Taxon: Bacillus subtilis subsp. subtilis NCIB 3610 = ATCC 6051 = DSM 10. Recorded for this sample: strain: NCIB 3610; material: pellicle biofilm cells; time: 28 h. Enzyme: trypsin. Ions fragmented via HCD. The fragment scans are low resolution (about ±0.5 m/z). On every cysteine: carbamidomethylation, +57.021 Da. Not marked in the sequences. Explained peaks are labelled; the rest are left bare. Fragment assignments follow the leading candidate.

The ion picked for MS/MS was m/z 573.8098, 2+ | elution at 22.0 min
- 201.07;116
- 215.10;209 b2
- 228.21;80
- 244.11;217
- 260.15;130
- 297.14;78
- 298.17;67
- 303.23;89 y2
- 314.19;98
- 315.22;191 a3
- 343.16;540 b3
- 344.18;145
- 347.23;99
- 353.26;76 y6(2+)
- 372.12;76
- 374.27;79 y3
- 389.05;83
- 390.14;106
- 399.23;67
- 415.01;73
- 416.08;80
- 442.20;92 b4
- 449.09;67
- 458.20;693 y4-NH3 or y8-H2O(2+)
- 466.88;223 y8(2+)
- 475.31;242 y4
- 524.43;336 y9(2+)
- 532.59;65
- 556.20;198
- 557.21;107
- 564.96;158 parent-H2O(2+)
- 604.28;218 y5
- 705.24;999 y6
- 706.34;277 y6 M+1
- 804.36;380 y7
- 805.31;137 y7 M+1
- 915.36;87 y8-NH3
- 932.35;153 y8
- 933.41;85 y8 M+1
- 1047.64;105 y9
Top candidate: VDQVTETAKR
Conf.: 0.99
Theoretical neutral mass: 1145.6041 Da
Intensity explained: 73%
From protein: Nitrogen regulatory PII-like protein (nrgB, Q07428)
Organism: Bacillus subtilis
Order taken from the database: K9-R10